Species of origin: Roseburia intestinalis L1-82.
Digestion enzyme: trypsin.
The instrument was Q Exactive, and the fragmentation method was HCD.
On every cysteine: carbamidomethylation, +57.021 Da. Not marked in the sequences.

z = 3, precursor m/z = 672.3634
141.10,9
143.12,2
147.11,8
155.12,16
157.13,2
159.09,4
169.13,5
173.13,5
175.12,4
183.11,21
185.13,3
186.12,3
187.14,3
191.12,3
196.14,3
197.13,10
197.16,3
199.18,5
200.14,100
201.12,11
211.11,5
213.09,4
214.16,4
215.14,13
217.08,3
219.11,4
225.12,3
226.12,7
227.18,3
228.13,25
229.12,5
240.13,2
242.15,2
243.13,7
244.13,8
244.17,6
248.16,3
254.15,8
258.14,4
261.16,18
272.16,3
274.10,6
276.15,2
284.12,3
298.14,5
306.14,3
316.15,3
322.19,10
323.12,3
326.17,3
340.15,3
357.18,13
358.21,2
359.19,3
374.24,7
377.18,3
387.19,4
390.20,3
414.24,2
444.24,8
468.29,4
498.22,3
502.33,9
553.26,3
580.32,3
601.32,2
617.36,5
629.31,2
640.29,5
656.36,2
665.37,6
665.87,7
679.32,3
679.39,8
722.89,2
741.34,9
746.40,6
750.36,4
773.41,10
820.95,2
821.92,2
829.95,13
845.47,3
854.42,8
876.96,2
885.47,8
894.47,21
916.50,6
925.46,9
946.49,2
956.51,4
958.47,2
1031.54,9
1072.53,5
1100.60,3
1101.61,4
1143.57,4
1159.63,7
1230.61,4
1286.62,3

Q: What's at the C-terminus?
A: Lysine, i.e. K.

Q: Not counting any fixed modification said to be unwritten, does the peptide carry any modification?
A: No.

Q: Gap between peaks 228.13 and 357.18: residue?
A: Gap 129.05: glutamate (E), residue mass 129.04.

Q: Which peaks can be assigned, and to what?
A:
147.11 y1
261.16 y2
374.24 y3
502.33 y4
617.36 y5
746.40 y6
845.47 y7
1031.54 y9
1159.63 y10
580.32 y10^2
665.37 y12^2
722.89 y13^2
773.41 y14^2
829.95 y15^2
894.47 y16^2
228.13 b2
357.18 b3
244.13 y2-NH3
414.24 y7-H2O^2
656.36 y12-H2O^2
820.95 y15-H2O^2
885.47 y16-H2O^2
211.11 b2-NH3
340.15 b3-NH3
200.14 a2
187.14 int(LT-CO)
197.13 int(LT-H2O)
201.12 int(VE-CO)
215.14 int(LT)
217.08 int(TD)
225.12 int(IE-H2O)
229.12 int(VE)
243.13 int(IE)
274.10 int(TDG)
387.19 int(LTDG)
665.87 y12^2+i

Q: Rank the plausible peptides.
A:
  NIELTDGIKDAVEDKLNK, probability 99%

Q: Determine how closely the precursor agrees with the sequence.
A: +5.0 ppm, based on a calculated m/z of 672.3600.

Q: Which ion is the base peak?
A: m/z 200.14: a2, the first 2 residues (NI), charge 1+, minus CO.

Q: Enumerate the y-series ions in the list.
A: y1, y2, y3, y4, y5, y6, y7, y9, y10, y12, y13, y14, y15 and y16.